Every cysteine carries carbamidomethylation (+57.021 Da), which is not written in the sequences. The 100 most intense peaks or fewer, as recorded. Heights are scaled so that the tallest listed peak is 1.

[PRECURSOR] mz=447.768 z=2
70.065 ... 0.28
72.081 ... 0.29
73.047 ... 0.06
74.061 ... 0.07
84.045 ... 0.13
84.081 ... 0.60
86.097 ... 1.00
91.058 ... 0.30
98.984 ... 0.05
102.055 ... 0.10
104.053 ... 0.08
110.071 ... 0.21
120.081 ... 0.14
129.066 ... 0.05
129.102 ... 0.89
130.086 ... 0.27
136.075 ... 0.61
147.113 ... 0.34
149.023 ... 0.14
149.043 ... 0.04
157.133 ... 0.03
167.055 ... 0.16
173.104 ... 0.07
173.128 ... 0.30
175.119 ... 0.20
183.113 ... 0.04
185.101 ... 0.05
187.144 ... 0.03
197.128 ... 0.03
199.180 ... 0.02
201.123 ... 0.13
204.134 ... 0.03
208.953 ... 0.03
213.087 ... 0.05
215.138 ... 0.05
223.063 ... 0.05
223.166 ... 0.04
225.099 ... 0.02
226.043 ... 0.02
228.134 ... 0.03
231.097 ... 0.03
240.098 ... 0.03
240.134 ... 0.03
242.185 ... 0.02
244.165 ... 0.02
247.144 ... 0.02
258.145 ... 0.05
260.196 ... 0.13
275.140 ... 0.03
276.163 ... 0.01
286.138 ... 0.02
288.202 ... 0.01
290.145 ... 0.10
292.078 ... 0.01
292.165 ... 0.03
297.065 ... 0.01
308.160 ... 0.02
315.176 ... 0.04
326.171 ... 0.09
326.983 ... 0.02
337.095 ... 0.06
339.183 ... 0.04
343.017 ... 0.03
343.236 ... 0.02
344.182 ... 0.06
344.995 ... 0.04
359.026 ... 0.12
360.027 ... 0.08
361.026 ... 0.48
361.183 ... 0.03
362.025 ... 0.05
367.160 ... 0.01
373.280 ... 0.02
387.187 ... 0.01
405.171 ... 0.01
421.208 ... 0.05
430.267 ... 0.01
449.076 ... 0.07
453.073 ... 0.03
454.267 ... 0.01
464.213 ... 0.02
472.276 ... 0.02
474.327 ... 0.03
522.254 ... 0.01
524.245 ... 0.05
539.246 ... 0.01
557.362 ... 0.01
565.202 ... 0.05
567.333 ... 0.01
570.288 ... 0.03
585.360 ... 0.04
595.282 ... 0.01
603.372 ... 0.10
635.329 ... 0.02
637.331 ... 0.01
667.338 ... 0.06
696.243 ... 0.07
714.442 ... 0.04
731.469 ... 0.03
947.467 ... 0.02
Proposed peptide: YKETIIK - 0.99
Modifications: none; Formula: C42H71N9O12; Calculated monoisotopic mass: 893.5222 Da; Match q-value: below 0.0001; From protein: Saposin B-type domain-containing protein (G4VHH1); Protein positions: 145-151; Taxon: Schistosoma mansoni; Order not fixed by the main ion series: none
Ion assignments:
y1	147.113
y2	260.196
y3	373.280
y4	474.327
y5	603.372
y6	731.469
b2	292.165
b3	421.208
b4	522.254
y1-H2O	129.102
y1-NH3	130.086
y2-H2O	242.185
y5-H2O	585.360
y6-NH3	714.442
b2-NH3	275.140
int. ETI-H2O	326.171
int. ETI	344.182
int. KETI	472.276
imm T	74.061
imm E-H2O	84.045
imm K-NH3	84.081
imm L/I	86.097
imm E	102.055
imm Y	136.075

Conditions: The sample was prepared from Schistosoma mansoni. Sample conditions: material: male posterior third (back end); time: adult, 45 days after mouse infection; sex: male. Digested with trypsin.